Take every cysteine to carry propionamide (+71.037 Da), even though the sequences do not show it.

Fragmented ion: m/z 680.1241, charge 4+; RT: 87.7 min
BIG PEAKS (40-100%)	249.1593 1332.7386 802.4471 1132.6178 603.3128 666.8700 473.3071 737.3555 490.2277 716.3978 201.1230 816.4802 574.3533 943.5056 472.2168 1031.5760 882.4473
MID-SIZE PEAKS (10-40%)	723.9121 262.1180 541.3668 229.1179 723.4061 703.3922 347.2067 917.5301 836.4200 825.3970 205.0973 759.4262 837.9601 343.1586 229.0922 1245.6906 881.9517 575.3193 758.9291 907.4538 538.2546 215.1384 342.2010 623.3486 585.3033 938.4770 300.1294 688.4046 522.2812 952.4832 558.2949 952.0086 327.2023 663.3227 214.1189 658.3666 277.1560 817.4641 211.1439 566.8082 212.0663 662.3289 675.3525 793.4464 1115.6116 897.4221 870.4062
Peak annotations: 201.12 IS internal, 205.10 b2, 214.12 VN internal, 215.14 LT internal, 229.09 NN internal, 229.12 ID internal, 262.12 b3, 300.13 NNA internal, 327.20 LVN internal, 342.20 IDI internal, 343.16 GGID internal, 472.22 b5-18, 473.31 y4, 490.23 b5, 558.29 y10-17(2+), 566.81 y10(2+), 574.35 y5, 575.32 a6, 585.30 b6-18, 603.31 b6, 623.35 y11(2+), 658.37 y12-17(2+), 666.87 y12(2+), 688.40 a7, 703.39 y6, 716.40 b7, 723.41 y13(2+), 723.91 y13(2+) isotope, 758.93 y14(2+), 759.43 y14(2+) isotope, 793.45 y15-18(2+), 802.45 y15(2+), 816.48 y7, 837.96 y16(2+), 917.53 y8, 943.51 y18-17(2+), 952.01 y18(2+), 1031.58 y9, 1132.62 y10, 1245.69 y11, 1332.74 y12
What it could be:
  FGGIDILVNNASAISLTNTLETPTKK: 99%
Modified residues: none | Formula: C120H201N31O40 | Precursor mass error: +0.9 ppm | Explained intensity: 71% | Cleavages seen: 19 of 25 | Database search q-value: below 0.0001 | Organism: Bos taurus | Residues the ladder does not order: F1-G2, I4-D5, P23-K26

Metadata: The sample was taken from Bos taurus. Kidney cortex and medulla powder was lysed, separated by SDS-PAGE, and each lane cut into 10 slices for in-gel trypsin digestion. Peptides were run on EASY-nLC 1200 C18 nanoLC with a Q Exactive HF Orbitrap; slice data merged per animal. The proteins were cleaved with trypsin. For these measurements the instrument was Q Exactive HF.